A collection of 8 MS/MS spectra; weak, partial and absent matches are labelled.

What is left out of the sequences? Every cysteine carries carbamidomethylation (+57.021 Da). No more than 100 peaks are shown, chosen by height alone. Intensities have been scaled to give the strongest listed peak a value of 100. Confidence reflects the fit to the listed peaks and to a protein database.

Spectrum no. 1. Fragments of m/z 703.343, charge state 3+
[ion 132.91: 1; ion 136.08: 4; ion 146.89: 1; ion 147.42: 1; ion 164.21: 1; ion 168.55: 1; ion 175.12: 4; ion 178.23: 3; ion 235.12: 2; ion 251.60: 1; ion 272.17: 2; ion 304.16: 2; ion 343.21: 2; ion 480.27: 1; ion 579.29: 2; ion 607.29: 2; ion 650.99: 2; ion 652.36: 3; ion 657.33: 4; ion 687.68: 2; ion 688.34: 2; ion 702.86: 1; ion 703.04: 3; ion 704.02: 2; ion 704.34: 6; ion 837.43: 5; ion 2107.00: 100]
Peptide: GESPHVLETGTYGQTAHAPR
Est. probability: 90%
PTMs: none
Protein: Transducin beta-like protein 2 isoform X2 (LOC113498650, A0A7E5W204)
Explained peaks: 136.08 (Y immonium), 175.12 (y1), 272.17 (y2), 343.21 (y3), 480.27 (y4), 579.29 (a6), 607.29 (b6), 652.36 (y6), 837.43 (y8)

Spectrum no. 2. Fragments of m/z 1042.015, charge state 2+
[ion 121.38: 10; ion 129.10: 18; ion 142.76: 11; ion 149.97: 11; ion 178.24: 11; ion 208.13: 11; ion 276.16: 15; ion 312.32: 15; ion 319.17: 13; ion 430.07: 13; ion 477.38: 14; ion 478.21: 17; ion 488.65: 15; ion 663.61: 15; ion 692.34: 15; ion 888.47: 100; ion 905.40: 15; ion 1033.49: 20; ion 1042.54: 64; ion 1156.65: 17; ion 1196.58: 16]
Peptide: KFIEAENAEYPVTISDEK
Est. probability: 60%
Alternative assignments: other, probability 40%
Explained peaks: 129.10 (y1-H2O), 276.16 (y2), 478.21 (y4), 692.34 (y6), 888.47 (y8), 1033.49 (prec-NH3^2)

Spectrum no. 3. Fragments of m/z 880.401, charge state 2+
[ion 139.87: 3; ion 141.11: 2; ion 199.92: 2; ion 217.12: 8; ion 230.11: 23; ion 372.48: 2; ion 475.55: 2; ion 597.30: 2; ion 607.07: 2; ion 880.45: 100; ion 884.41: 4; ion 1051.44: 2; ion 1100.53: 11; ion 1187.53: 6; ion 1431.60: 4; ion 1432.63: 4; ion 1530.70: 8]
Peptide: TQVEDSPCVFHDKPT
Est. probability: 90%
PTMs: only the fixed ones
Explained peaks: 217.12 (y2), 230.11 (b2), 597.30 (y5), 1100.53 (y9), 1187.53 (y10), 1431.60 (y12), 1530.70 (y13)

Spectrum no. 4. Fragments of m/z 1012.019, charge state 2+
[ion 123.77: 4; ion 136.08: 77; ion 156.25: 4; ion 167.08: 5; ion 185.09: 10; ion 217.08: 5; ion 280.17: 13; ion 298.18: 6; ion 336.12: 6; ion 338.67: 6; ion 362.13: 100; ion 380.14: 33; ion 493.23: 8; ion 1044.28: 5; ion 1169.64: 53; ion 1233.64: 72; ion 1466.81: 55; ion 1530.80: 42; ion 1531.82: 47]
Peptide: DTYIPSIPTIVM[Oxidation]TEPTKT
Est. probability: 60%
Alternative assignments: other, probability 40%
Explained peaks: 136.08 (Y immonium), 167.08 (int PS-H2O), 185.09 (int PS), 217.08 (b2), 298.18 (int IPS), 362.13 (b3-H2O), 380.14 (b3), 493.23 (b4), 1169.64 (y11-CH4SO), 1233.64 (y11), 1466.81 (y14-CH4SO), 1530.80 (y14)

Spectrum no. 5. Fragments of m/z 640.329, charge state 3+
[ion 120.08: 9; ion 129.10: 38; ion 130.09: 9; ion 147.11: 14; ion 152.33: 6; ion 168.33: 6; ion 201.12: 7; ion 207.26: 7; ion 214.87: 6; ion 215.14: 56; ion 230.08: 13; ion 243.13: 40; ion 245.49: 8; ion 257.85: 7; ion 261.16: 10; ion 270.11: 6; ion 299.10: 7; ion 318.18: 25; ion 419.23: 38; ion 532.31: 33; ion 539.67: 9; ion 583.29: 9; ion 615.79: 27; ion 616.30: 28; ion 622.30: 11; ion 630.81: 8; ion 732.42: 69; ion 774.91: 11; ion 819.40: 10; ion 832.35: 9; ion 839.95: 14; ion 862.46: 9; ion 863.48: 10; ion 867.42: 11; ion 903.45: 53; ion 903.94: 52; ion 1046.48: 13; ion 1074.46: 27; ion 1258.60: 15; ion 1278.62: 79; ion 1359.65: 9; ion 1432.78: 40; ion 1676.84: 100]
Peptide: IEEDTRDNTITVITGNK
Est. probability: 99%
PTMs: none
Protein: Uncharacterized protein LOC113499339 isoform X1 (LOC113499339, A0A7E5W505)
Explained peaks: 129.10 (y1-H2O), 130.09 (y1-NH3), 147.11 (y1), 201.12 (int TV), 215.14 (a2), 230.08 (int DN), 243.13 (b2), 261.16 (y2), 318.18 (y3), 419.23 (y4), 532.31 (y5), 732.42 (y7), 903.45 (y16^2), 1046.48 (a9), 1074.46 (b9), 1432.78 (y13), 1676.84 (y15)

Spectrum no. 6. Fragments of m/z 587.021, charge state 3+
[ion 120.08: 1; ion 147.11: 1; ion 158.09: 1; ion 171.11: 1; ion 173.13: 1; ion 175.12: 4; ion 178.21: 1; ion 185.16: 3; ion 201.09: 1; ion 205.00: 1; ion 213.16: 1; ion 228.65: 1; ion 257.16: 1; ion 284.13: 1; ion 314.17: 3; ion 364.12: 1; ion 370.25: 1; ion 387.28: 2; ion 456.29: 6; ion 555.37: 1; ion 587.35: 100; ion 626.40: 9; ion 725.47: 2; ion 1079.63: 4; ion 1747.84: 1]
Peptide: IVAPSLVPGEAVAVPALR
Est. probability: 90%
PTMs: none
Protein: Myotubularin-related protein 5 isoform X1 (LOC113500310, A0A7E5W9H4)
Explained peaks: 158.09 (y1-NH3), 171.11 (int VA), 175.12 (y1), 185.16 (a2), 201.09 (int EA), 213.16 (b2), 228.65 (y4^2), 284.13 (int PGE), 456.29 (y4), 555.37 (y5), 626.40 (y6), 725.47 (y7), 1079.63 (y11)

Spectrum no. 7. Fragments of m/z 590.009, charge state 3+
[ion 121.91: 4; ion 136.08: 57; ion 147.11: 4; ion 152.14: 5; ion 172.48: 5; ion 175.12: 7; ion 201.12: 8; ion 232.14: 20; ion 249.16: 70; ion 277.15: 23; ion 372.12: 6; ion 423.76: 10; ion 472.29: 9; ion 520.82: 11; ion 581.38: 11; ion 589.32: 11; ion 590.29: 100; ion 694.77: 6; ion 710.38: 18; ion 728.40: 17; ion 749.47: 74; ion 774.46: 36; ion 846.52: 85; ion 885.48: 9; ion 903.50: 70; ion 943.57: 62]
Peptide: QLSALASGPPPPAPIVPR
Est. probability: 90%
PTMs: none
Explained peaks: 175.12 (y1), 201.12 (int LS), 423.76 (y8^2), 472.29 (y9^2), 520.82 (y10^2), 581.38 (y5), 710.38 (b8-H2O), 728.40 (b8), 749.47 (y7), 846.52 (y8), 943.57 (y9)

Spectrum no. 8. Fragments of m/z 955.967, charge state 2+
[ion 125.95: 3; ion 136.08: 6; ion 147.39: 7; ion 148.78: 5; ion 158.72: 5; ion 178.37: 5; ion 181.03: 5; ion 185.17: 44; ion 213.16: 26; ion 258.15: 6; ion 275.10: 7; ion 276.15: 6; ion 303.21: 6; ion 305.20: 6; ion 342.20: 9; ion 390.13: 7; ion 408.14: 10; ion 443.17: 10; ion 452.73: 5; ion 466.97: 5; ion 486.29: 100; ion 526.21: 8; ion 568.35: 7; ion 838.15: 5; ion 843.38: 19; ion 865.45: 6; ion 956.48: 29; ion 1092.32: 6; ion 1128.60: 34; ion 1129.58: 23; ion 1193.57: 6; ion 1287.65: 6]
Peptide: VIEYDYPTEDTVPIEK
Est. probability: 90%
PTMs: none
Protein: Zinc finger HIT domain-containing protein 3 (LOC113498628, A0A7E5W1M5)
Explained peaks: 136.08 (Y immonium), 185.17 (a2), 213.16 (b2), 258.15 (y2-H2O), 276.15 (y2), 342.20 (b3), 408.14 (int EYD), 443.17 (int PTED), 486.29 (y4)

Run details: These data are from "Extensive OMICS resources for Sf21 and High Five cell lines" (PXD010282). Species in the dataset: Spodoptera frugiperda and Trichoplusia ni. Digestion protease: trypsin. Where isotope peaks gave a fragment's charge, it was converted to its singly charged m/z.